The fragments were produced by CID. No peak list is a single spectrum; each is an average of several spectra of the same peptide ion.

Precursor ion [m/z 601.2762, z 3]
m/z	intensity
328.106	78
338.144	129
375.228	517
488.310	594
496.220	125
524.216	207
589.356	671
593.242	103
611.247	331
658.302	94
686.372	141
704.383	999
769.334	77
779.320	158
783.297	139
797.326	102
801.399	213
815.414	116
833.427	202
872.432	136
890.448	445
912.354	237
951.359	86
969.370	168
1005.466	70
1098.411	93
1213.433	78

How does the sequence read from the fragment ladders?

The precursor's neutral mass is 1800.807 Da, given m/z 601.2762 and charge 3+.

In the y series, reading runs from the C-terminus and begins at water plus a proton (19.018):
y? 375.228: +356.210 = a gap of unknown composition
y? 488.310: +113.082 = L/I
y? 589.356: +101.046 = T
y? 704.383: +115.027 = D
y? 833.427: +129.044 = E
y? 890.448: +57.021 = G
y? 1005.466: +115.018 = D
Difference between MH+ and the last y ion: 796.35 = a gap of unknown composition

b-ion series, N-terminus onward, starting at 1.007 (a proton):
b? 338.144: +337.137 = a gap of unknown composition
b? 524.216: +186.072 = W
b? 611.247: +87.031 = S
b? 797.326: +186.079 = W
b? 912.354: +115.028 = D
b? 969.370: +57.016 = G
b? 1098.411: +129.041 = E
b? 1213.433: +115.022 = D

Combined: <337.137>WSWDGEDTL<356.210>. These steps give only the mass of each gap. I and L are not distinguished.

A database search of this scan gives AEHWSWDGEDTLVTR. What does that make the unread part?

- AEH: calculated 337.139, observed 337.137
- VTR: calculated 356.217, observed 356.210
Whole peptide: calculated 1800.807 Da, measured 1800.807.

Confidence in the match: 0.99
Annotation:
ion	m/z
b3	338.144
y3	375.228
y4	488.310
a4	496.220
b4	524.216
y5	589.356
b5-H2O	593.242
b5	611.247
y6-H2O	686.372
y6	704.383
a6	769.334
b6-H2O	779.320
b6	797.326
y7-H2O	815.414
y7	833.427
y8-H2O	872.432
y8	890.448
b7	912.354
b8-H2O	951.359
b8	969.370
y9	1005.466
b9	1098.411
b10	1213.433